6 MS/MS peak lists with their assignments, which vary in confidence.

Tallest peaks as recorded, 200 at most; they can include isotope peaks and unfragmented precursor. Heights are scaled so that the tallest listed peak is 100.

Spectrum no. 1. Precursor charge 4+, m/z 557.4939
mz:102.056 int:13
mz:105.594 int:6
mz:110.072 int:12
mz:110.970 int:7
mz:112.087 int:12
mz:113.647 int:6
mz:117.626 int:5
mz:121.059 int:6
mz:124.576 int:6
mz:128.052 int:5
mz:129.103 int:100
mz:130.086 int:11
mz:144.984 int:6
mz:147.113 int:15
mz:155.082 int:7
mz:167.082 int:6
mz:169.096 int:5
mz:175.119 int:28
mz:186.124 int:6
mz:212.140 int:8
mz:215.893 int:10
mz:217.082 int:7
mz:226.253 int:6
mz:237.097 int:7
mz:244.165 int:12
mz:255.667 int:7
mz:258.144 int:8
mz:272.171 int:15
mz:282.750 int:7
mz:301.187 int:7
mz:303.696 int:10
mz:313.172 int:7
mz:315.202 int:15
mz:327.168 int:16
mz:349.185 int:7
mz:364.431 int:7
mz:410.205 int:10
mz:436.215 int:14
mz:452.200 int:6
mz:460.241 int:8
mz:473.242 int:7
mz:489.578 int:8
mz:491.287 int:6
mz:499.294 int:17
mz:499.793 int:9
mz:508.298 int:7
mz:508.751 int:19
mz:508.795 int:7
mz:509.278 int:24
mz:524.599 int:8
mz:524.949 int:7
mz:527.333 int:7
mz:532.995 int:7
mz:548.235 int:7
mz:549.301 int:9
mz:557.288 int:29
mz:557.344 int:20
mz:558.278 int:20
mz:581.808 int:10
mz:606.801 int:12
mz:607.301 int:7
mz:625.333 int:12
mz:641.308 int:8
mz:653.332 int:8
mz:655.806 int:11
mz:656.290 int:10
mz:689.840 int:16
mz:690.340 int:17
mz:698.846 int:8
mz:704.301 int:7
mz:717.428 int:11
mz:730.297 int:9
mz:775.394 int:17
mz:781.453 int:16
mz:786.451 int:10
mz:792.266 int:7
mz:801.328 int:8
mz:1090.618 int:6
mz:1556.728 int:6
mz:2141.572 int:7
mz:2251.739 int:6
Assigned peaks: nothing assigned
Proposed peptides: no reliable match

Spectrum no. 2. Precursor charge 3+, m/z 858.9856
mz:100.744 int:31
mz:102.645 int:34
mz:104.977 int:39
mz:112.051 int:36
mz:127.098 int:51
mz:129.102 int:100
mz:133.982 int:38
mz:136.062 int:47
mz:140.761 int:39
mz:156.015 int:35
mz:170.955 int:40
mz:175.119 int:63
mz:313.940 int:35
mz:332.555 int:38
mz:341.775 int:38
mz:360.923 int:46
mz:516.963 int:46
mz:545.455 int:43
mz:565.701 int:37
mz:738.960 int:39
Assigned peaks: nothing assigned
Proposed peptides: no reliable match

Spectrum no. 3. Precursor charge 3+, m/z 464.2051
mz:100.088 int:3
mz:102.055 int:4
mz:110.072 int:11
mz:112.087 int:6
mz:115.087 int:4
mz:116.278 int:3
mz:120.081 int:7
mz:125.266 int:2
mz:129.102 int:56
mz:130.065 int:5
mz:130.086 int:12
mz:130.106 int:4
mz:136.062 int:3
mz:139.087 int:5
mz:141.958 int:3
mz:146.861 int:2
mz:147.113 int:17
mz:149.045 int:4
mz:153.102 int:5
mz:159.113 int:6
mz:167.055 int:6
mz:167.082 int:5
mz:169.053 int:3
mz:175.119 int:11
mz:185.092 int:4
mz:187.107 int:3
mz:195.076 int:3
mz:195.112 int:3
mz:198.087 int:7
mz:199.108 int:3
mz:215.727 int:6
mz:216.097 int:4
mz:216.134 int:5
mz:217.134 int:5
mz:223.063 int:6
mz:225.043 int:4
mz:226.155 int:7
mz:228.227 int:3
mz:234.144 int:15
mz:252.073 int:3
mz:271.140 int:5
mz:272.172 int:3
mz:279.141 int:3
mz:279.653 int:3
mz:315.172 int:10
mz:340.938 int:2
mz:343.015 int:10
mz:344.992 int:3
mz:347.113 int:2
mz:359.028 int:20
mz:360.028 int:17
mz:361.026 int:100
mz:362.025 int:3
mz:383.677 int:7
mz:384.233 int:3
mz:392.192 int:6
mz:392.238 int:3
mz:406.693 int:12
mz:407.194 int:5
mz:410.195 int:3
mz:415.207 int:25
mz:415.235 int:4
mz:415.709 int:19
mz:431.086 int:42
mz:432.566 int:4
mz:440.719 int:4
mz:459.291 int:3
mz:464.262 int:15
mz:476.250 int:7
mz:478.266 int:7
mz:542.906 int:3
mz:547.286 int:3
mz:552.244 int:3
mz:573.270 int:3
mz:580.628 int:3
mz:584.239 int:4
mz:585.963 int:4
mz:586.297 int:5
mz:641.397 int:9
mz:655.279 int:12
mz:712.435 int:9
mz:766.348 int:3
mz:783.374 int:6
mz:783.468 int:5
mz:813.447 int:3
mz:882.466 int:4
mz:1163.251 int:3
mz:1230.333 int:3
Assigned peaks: nothing assigned
Proposed peptides: no reliable match

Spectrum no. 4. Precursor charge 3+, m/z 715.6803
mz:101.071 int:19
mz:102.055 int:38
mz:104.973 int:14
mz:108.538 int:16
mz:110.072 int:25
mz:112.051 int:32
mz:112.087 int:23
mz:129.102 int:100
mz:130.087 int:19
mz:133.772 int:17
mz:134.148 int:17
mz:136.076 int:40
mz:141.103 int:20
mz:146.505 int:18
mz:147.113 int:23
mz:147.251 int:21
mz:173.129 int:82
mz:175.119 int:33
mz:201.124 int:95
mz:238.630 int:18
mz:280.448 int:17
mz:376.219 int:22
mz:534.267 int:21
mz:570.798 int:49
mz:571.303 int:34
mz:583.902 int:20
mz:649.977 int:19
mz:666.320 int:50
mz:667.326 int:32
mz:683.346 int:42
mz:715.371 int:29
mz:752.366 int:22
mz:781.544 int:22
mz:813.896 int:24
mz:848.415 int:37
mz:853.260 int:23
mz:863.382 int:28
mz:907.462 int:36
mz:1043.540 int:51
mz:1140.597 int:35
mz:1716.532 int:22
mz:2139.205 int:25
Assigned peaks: nothing assigned
Proposed peptides: unknown

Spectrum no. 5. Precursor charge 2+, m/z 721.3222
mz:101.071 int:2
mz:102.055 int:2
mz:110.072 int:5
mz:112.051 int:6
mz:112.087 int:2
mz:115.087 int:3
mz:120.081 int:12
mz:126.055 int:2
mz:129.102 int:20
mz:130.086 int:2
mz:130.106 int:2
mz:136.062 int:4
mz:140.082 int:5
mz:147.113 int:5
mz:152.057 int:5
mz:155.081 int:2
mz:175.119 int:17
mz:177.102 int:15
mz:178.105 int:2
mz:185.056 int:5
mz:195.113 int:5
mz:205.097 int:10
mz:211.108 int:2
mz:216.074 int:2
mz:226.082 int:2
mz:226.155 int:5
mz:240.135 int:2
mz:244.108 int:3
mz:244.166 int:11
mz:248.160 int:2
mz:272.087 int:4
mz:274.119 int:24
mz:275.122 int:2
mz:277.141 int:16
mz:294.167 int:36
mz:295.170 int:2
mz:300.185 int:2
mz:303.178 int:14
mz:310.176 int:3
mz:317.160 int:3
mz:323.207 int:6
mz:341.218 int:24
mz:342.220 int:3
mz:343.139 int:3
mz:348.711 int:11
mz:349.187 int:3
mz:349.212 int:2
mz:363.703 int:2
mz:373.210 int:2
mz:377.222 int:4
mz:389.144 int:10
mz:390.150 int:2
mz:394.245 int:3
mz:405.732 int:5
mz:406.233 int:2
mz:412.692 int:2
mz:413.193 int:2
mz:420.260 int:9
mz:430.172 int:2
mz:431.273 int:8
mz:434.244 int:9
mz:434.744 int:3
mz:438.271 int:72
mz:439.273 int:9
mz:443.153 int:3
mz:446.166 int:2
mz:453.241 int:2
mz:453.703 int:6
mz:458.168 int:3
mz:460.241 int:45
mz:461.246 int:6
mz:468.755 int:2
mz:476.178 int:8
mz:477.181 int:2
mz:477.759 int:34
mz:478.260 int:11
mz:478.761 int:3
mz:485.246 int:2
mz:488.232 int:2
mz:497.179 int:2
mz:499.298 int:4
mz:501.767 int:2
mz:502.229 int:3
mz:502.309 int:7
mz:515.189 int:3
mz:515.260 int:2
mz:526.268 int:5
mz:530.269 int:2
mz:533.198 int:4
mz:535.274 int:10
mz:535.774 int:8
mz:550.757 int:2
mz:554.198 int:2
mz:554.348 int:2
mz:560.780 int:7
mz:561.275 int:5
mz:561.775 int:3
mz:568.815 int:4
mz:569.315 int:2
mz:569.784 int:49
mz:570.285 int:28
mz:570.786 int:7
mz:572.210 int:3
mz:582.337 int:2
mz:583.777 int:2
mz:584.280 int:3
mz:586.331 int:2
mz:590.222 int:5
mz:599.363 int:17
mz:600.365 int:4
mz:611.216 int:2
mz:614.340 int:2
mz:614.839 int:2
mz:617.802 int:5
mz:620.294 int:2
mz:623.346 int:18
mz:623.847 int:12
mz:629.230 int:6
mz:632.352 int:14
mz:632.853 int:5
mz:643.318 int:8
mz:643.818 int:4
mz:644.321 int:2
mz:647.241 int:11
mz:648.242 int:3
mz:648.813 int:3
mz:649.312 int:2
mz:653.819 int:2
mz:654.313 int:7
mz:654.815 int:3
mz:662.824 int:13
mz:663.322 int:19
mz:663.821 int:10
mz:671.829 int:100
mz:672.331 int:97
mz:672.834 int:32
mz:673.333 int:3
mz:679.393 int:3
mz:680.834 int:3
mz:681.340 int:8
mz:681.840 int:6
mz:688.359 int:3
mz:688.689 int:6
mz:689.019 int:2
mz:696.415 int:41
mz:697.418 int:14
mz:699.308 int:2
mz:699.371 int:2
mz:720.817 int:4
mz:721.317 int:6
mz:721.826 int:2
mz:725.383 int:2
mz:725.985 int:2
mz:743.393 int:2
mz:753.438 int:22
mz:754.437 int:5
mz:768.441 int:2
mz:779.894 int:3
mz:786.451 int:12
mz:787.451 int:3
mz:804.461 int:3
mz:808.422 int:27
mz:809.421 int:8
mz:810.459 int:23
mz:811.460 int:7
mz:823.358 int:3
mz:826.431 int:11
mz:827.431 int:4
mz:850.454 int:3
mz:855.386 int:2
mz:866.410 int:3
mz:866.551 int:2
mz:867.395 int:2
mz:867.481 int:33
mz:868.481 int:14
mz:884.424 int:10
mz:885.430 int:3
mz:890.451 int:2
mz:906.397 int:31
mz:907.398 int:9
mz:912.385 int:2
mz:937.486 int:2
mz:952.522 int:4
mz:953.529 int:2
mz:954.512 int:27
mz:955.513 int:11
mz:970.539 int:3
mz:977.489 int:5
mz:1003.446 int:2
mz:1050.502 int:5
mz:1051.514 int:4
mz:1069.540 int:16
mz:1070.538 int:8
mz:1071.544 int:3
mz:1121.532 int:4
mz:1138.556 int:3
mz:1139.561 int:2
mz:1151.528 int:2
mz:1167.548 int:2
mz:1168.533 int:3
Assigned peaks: nothing assigned
Proposed peptides: unassigned

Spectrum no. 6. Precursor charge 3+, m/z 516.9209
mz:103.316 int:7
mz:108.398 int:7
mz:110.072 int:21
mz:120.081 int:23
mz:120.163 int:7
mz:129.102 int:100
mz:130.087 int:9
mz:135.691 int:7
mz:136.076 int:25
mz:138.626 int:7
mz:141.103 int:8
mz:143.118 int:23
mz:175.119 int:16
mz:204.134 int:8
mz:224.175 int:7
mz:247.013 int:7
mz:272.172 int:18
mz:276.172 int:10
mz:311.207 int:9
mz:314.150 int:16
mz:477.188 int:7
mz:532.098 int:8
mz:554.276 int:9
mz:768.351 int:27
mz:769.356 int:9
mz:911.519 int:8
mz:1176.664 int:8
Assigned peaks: nothing assigned
Proposed peptides: no peptide assigned

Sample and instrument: Origin (species): Homo sapiens. Mass spectrometer: Q Exactive HF.